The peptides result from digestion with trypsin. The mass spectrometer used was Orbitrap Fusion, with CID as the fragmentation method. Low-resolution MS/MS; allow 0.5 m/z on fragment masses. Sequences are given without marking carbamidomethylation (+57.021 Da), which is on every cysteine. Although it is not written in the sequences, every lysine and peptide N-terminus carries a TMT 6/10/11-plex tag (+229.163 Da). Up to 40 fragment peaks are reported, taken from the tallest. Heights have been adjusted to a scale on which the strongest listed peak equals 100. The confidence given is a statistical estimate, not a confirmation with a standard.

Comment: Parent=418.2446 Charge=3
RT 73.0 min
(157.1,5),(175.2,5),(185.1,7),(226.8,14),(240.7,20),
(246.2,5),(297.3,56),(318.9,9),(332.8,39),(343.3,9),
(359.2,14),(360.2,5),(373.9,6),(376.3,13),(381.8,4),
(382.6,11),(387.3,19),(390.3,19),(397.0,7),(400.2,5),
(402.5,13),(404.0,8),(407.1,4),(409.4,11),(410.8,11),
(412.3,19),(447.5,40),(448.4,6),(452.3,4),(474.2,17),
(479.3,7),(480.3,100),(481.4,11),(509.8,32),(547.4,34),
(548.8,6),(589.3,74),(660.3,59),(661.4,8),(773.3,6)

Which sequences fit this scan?
LHLADDIAR
Chance of being right: 99%

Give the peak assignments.
175.2 [y1]; 246.2 [y2]; 359.2 [y3]; 474.2 [y4]; 589.3 [y5]; 660.3 [y6]; 773.3 [y7]; 387.3 [y7++]; 343.3 [b1]; 480.3 [b2]; 240.7 [b2++]; 297.3 [b3++]; 332.8 [b4++]; 390.3 [b5++]; 157.1 [y1-H2O]; 452.3 [a2]; 412.3 [precursor-H2O+++]; 481.4 [b2 isotope]; 661.4 [y6 isotope]

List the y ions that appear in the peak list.
y1, y2, y3, y4, y5, y6 and y7.